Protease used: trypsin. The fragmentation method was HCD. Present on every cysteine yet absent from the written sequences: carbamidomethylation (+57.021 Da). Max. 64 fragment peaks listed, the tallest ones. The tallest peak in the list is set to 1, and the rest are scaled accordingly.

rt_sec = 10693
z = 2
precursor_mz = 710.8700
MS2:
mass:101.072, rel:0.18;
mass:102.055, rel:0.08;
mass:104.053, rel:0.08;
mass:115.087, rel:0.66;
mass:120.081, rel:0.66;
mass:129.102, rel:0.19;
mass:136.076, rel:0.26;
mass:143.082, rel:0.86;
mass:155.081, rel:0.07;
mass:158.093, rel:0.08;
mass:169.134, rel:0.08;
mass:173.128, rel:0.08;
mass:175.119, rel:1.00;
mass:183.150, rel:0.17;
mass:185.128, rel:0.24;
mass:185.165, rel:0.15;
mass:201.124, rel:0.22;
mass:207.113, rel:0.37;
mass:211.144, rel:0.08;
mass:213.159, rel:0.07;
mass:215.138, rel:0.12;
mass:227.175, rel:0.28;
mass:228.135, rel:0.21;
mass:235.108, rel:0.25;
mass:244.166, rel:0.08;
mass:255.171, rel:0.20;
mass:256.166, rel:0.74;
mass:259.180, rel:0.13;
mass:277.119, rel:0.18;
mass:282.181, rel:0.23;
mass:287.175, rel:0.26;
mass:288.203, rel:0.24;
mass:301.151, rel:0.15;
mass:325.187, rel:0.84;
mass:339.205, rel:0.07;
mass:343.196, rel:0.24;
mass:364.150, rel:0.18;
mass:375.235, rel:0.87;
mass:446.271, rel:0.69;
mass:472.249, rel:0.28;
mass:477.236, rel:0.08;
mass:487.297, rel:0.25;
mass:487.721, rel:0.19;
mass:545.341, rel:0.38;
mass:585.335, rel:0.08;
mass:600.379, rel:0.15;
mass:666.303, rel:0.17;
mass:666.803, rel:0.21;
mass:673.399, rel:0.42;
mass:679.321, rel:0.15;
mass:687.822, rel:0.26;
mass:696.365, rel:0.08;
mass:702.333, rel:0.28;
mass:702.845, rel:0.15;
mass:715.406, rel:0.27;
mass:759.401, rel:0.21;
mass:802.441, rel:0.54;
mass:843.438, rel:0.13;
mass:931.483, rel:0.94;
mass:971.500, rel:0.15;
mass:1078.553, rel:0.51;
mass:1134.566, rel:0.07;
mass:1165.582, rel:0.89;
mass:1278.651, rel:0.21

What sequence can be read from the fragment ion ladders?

The precursor m/z of 710.8700 at charge 2+ translates to a neutral mass of 1419.725 Da.

y series, C-terminal end first, starting from the mass of water plus a proton (19.018):
y1 175.119: +156.101 = R
y2 288.203: +113.084 = L/I
y3 375.235: +87.032 = S
y4 446.271: +71.036 = A
y5 545.341: +99.070 = V
y6 673.399: +128.058 = Q
y7 802.441: +129.042 = E
y8 931.483: +129.042 = E
y9 1078.553: +147.070 = F
y10 1165.582: +87.029 = S
Interval from the last y ion to the full peptide (MH+): 255.15 = a gap consistent with R + V

b-ion ladder, read starting at the N-terminus, from a single proton (1.007):
b(n) 143.082: +142.075 = maybe A + A
b(n) 256.166: +113.084 = L/I
b(n) 343.196: +87.030 = S

Combined: (142.075 Da)LSFEEQVASLR. These steps give only the mass of each gap. Read L as L or I.

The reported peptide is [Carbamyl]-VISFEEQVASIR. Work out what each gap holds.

142.075 Da is [Carbamyl]-V, whose residues add up to 142.074.
The peptide's calculated mass is 1419.736 Da.

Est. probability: 0.90
Marked peaks: imm(Q) 101.072; imm(E) 102.055; a1 115.087; imm(F) 120.081; b1 143.082; y1-NH3 158.093; IS-CO internal 173.128; y1 175.119; IS internal 201.124; SF-CO internal 207.113; QV internal 228.135; SF internal 235.108; b2 256.166; FE internal 277.119; y2 288.203; b3-H2O 325.187; b3 343.196; SFE internal 364.150; y3 375.235; y4 446.271; ISFE internal 477.236; y5 545.341; y6 673.399; y7 802.441; y8 931.483; y9 1078.553; y10 1165.582